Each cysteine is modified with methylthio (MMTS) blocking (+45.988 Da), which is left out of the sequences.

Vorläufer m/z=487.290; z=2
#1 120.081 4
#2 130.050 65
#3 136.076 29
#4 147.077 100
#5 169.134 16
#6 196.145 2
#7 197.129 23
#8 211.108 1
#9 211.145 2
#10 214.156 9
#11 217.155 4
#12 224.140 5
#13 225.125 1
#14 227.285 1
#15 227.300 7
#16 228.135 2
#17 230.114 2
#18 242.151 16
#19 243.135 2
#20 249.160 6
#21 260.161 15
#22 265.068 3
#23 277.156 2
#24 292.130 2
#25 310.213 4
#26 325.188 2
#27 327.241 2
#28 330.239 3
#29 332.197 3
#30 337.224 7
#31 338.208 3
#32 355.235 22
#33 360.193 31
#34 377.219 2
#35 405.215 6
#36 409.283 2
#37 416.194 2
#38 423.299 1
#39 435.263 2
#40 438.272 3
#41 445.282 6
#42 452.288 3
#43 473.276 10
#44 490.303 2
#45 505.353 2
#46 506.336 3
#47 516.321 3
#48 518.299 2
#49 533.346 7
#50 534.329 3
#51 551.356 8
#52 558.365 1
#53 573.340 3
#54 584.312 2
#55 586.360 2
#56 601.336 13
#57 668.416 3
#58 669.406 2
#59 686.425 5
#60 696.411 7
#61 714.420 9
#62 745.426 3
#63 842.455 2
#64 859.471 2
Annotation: 130.05 [y1-NH3], 136.08 [imm(Y)], 147.08 [y1], 169.13 [int PV-CO], 197.13 [int PV], 211.15 [int LP], 214.16 [a2], 224.14 [b2-H2O], 225.13 [b2-NH3], 242.15 [b2], 243.14 [y2-NH3], 249.16 [int YI-CO], 260.16 [y2], 277.16 [int YI], 310.21 [int LPV], 327.24 [a3], 337.22 [b3-H2O], 338.21 [b3-NH3], 355.24 [b3], 360.19 [int PVY], 405.22 [y3-H2O], 423.30 [int LLPV], 435.26 [b4-NH3], 452.29 [b4], 473.28 [int LPVY], 533.35 [b5-H2O], 534.33 [b5-NH3], 551.36 [b5], 686.43 [a6], 696.41 [b6-H2O], 714.42 [b6]
Suggested sequence: QLLPVYIQ
Est. probability: 0.99
Mods: none; Formula: C47H76N10O12; Calculated mass: 972.5644 Da; Matched intensity: 82%; Backbone bonds with an ion: 6 of 7; Neutral mass: 972.565 Da; Cleavage: one end was not made by the enzyme

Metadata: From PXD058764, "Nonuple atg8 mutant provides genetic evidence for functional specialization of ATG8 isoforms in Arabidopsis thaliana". Sample origin: Arabidopsis thaliana. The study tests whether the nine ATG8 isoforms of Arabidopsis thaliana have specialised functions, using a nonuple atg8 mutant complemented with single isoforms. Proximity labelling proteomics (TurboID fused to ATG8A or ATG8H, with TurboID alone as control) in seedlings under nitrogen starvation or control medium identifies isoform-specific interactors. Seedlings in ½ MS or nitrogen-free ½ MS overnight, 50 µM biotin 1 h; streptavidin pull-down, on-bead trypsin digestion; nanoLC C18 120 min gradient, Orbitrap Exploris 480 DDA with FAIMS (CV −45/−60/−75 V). Sample conditions: strain: Col-0; material: seedlings, 7-day-old; extract: streptavidin pull-down of biotinylated proteins, on-bead trypsin digest. The proteins underwent trypsin digestion. MS instrument: Orbitrap Exploris 480 | fragmentation: HCD.